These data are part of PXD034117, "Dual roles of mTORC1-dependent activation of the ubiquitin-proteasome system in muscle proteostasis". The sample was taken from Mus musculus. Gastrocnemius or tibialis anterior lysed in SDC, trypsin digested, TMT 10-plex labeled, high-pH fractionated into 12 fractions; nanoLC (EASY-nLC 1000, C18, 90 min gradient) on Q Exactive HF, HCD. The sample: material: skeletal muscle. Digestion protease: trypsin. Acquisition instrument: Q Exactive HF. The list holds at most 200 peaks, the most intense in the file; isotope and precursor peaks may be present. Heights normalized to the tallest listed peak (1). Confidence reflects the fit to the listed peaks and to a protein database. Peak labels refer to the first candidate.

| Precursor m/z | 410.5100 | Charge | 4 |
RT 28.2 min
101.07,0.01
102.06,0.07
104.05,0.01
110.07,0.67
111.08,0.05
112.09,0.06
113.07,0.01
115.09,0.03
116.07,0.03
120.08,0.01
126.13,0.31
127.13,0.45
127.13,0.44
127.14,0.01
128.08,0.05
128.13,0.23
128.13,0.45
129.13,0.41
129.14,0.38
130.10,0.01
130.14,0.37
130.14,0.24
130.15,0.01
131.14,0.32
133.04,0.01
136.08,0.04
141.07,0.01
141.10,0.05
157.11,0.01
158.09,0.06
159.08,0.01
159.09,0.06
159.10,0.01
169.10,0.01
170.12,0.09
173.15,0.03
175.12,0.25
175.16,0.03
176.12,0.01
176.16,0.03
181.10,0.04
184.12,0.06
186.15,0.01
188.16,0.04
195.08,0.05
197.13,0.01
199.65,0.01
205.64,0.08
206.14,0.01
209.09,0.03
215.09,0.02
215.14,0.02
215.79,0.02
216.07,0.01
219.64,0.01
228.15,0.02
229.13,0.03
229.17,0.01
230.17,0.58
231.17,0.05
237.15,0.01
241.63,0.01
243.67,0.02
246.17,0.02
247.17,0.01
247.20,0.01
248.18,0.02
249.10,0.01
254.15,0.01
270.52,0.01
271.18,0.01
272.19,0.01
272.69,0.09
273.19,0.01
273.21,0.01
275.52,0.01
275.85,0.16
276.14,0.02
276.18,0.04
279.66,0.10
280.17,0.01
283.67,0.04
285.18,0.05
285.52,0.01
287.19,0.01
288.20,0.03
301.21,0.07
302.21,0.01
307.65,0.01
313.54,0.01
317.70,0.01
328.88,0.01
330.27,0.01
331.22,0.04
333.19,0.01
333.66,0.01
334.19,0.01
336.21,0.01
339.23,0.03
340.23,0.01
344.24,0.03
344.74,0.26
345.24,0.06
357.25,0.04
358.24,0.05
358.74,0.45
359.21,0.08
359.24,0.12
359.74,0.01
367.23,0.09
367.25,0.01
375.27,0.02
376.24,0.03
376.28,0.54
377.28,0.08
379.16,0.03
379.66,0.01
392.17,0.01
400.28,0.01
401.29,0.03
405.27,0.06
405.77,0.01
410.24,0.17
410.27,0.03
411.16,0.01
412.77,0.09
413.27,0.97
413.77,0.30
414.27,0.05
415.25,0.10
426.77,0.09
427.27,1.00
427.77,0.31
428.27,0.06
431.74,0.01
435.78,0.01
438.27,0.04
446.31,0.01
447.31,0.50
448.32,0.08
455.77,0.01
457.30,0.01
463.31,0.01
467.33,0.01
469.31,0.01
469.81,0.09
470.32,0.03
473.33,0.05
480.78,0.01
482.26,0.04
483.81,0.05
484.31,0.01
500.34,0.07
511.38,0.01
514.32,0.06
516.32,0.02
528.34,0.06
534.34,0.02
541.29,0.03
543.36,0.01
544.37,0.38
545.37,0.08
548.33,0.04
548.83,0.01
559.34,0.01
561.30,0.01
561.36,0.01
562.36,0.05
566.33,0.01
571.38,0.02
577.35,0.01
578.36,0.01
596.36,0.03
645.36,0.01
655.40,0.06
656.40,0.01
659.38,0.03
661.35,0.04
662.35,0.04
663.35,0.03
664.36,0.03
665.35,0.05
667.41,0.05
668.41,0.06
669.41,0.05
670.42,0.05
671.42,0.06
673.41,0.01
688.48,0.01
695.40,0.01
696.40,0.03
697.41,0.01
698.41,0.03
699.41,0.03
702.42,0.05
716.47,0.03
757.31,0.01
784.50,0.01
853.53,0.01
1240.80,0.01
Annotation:
immonium E: 102.06
immonium H: 110.07
immonium H iso1: 111.08
reporter ion: 126.13
reporter ion: 127.13
reporter ion: 127.13
reporter ion: 127.14
reporter ion: 128.13
reporter ion: 128.13
reporter ion: 129.13
reporter ion: 129.14
reporter ion: 130.14
reporter ion: 130.14
reporter ion: 130.15
reporter ion: 131.14
internal-PA-CO: 141.10
internal-PA: 169.10
tag ion: 230.17
tag ion iso1: 231.17
y3^2+: 272.69
y3^2+ iso1: 273.19
b3^3+: 285.18
b3^3+ iso1: 285.52
a1: 331.22
b2^2+: 358.74
b1: 359.21
b2^2+ iso1: 359.24
b2^2+ iso2: 359.74
y1: 376.28
y1 iso1: 377.28
b3^2+: 427.27
b3^2+ iso1: 427.77
b3^2+ iso2: 428.27
y2: 447.31
y2 iso1: 448.32
b4^2+: 483.81
b4^2+ iso1: 484.31
y3: 544.37
y3 iso1: 545.37
b5^2+: 548.33
b5^2+ iso1: 548.83
y4-H2O: 655.40
y4-H2O iso1: 656.40
y4: 673.41
a2: 688.48
b2: 716.47
b3: 853.53
Peptide: [TMT6plex]-EK[TMT6plex]HIEPAK[TMT6plex]
Chance of being right: 99%
Elemental formula: C66[13C]12H130N15[15N]3O19 | Calculated mass: 1638.0073 Da | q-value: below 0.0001 | Source protein: Triadin (Trdn, E9Q9K5) | Neutral mass: 1638.011 Da